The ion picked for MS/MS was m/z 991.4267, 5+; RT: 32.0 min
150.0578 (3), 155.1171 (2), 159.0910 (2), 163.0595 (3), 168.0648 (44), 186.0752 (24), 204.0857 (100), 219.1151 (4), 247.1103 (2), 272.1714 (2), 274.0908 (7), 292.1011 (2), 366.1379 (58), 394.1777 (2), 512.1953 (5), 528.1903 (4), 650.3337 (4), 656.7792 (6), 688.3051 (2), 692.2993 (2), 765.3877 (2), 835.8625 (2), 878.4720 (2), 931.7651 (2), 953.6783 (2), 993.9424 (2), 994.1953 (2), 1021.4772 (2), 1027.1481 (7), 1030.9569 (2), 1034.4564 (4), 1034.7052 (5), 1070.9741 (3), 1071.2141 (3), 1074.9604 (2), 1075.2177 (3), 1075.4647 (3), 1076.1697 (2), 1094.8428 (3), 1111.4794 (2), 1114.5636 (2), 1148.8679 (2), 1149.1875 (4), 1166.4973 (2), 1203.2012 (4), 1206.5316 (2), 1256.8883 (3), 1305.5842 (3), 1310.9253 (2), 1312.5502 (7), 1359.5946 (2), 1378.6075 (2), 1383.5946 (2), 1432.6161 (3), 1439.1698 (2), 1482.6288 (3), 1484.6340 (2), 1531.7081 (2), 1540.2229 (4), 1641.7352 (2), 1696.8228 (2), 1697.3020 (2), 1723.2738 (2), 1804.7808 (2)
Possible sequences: {"AEIHGGSLINLTWTAPGDDYDHGTAHK plus an N-glycan near 2077 Da; its composition is open": "90%"}
Observed mass: 4952.097 Da
Assignments:
150.0578 3 none
155.1171 2 none
159.0910 2 imm. W
163.0595 3 none
168.0648 44 ox HexNAc-2H2O
186.0752 24 ox HexNAc-H2O
204.0857 100 ox HexNAc
219.1151 4 none
247.1103 2 none
272.1714 2 none
274.0908 7 none
292.1011 2 none
366.1379 58 ox HexHexNAc
394.1777 2 none
512.1953 5 ox HexHexNAcFuc
528.1903 4 ox Hex2HexNAc
650.3337 4 y6
656.7792 6 y12^2+
688.3051 2 none
692.2993 2 y13^2+
765.3877 2 b8
835.8625 2 y15^2+
878.4720 2 b9
931.7651 2 none
953.6783 2 none
993.9424 2 none
994.1953 2 none
1021.4772 2 none
1027.1481 7 Y1^3+
1030.9569 2 none
1034.4564 4 none
1034.7052 5 none
1070.9741 3 none
1071.2141 3 none
1074.9604 2 none
1075.2177 3 none
1075.4647 3 none
1076.1697 2 none
1094.8428 3 Y2^3+
1111.4794 2 none
1114.5636 2 none
1148.8679 2 Y3^3+
1149.1875 4 none
1166.4973 2 none
1203.2012 4 none
1206.5316 2 none
1256.8883 3 Y5^3+
1305.5842 3 none
1310.9253 2 none
1312.5502 7 y12
1359.5946 2 none
1378.6075 2 none
1383.5946 2 y13
1432.6161 3 none
1439.1698 2 none
1482.6288 3 none
1484.6340 2 y14
1531.7081 2 none
1540.2229 4 Y1^2+
1641.7352 2 none
1696.8228 2 none
1697.3020 2 none
1723.2738 2 none
1804.7808 2 none

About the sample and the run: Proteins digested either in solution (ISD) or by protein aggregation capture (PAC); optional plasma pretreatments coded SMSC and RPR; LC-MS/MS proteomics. The protease used was trypsin. Note that fragmentation was by HCD.